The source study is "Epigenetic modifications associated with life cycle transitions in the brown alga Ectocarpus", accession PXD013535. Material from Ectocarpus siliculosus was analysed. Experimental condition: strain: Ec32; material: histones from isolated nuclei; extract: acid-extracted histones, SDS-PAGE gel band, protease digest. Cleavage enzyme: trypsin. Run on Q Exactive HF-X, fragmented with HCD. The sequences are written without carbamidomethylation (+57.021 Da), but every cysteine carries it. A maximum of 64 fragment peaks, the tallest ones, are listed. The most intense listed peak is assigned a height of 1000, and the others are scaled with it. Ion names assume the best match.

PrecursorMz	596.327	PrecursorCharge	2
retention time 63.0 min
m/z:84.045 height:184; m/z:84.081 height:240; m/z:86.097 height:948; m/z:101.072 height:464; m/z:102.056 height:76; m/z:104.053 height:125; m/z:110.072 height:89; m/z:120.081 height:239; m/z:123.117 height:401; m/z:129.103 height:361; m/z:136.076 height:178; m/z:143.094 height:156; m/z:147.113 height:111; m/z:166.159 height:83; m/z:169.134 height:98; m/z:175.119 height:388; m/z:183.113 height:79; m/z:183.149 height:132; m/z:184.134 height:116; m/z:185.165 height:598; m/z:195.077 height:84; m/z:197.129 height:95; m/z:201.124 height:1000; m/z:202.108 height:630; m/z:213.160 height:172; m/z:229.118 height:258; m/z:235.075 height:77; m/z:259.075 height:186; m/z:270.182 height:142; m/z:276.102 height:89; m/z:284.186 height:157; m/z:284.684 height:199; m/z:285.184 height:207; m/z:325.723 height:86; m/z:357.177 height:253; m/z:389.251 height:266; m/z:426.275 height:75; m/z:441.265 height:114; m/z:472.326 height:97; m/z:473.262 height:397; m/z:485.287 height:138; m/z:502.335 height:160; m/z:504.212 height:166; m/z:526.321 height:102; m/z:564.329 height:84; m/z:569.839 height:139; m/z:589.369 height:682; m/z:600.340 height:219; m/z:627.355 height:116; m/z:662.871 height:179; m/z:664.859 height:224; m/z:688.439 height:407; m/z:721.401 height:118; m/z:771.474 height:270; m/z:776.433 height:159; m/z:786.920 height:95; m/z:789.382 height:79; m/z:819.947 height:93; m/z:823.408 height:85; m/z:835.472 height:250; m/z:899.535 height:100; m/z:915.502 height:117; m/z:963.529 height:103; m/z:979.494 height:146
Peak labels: 175.119 = y1, 389.251 = y3, 502.335 = y4, 589.369 = y5, 688.439 = y6, 835.472 = y7, 963.529 = y8, 229.118 = b2, 357.177 = b3, 504.212 = b4, 771.474 = y7-CH4SO, 899.535 = y8-CH4SO, 473.262 = y8-H2O++, 201.124 = a2, 564.329 = precursor-CH4SO++, 84.045 = imm Q-NH3, 86.097 = imm L/I, 101.072 = imm Q, 104.053 = imm M
Suggested sequence: DLQM[+15.9949]VSITLR
Est. probability: 0.90
Calculated mass: 1190.6329 Da
Cleavages seen: 7 of 9
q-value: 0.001
From protein: Prohibitin (Phb2, D7G0Y3)
Position in protein: 134-143
Species: Ectocarpus siliculosus
Order not shown by the fragments: D1-L2, T8-L9